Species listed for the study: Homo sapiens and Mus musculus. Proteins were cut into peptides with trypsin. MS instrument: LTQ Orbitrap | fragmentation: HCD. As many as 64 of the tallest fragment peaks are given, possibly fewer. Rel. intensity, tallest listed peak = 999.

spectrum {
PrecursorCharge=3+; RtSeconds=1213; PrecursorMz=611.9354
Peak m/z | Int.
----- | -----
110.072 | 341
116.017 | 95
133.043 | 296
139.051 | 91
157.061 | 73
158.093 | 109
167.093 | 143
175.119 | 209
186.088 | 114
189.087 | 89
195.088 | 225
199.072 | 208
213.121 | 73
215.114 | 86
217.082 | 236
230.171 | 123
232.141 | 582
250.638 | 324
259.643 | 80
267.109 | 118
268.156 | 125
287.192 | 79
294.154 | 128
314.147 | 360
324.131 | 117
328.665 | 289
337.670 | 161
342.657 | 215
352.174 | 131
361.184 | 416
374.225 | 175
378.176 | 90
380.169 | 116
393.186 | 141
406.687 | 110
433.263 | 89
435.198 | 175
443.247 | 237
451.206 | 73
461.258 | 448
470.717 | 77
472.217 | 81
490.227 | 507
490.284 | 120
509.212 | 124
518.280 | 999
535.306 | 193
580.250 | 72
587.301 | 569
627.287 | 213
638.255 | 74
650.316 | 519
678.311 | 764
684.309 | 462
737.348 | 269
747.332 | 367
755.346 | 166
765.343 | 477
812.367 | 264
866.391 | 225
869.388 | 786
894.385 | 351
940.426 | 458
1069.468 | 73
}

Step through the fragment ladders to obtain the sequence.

The neutral mass of the precursor (m/z 611.9354, 3+) is 1832.784 Da.

From a start of water plus a proton (19.018), the y ions read from the C-terminal end:
y1 175.119: +156.101 = R
y2 232.141: +57.022 = G
y3 361.184: +129.043 = E
y4 490.227: +129.043 = E
y5 627.287: +137.060 = H
y6 684.309: +57.022 = G
y7 755.346: +71.037 = A
y8 812.367: +57.021 = G
y9 869.388: +57.021 = G
y10 940.426: +71.038 = A
y11 1069.468: +129.042 = E
From the last y ion up to MH+: 764.32 = an unassigned stretch

Here is the b series, read from the N-terminus and starting from a proton (1.007):
b1 287.192: +286.185 = G with the terminal +229.16
b2 374.225: +87.033 = S
b3 461.258: +87.033 = S
b4 518.280: +57.022 = G
b5 678.311: +160.031 = C(+57.02)
b6 765.343: +87.032 = S
b7 894.385: +129.042 = E

For the matched peptide, [TMT6plex]-GSSGC[Carbamidomethyl]SEAGGAGHEEGR, the calculated mass is 1832.791 Da.

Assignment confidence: 99%
Assigned peaks:
110.07: imm. H
133.04: imm. C(cam)
158.09: y1-17
167.09: int. GH-28
175.12: y1
186.09: int. AGG
189.09: int. SE-28
195.09: int. GH
199.07: int. SE-18
215.11: y2-17
217.08: int. SE
230.17: whole tag
232.14: y2
267.11: int. HE
287.19: b1
314.15: y5^2+
324.13: int. GHE
342.66: y6^2+
361.18: y3
374.23: b2
378.18: y7^2+
406.69: y8^2+
433.26: a3
435.20: y9^2+
443.25: b3-18
461.26: b3
470.72: y10^2+
472.22: y4-18
490.23: y4
490.28: a4
518.28: b4
627.29: y5
650.32: a5
678.31: b5
684.31: y6
737.35: a6
747.33: b6-18
755.35: y7
765.34: b6
812.37: y8
866.39: a7
869.39: y9
894.39: b7
940.43: y10
1069.47: y11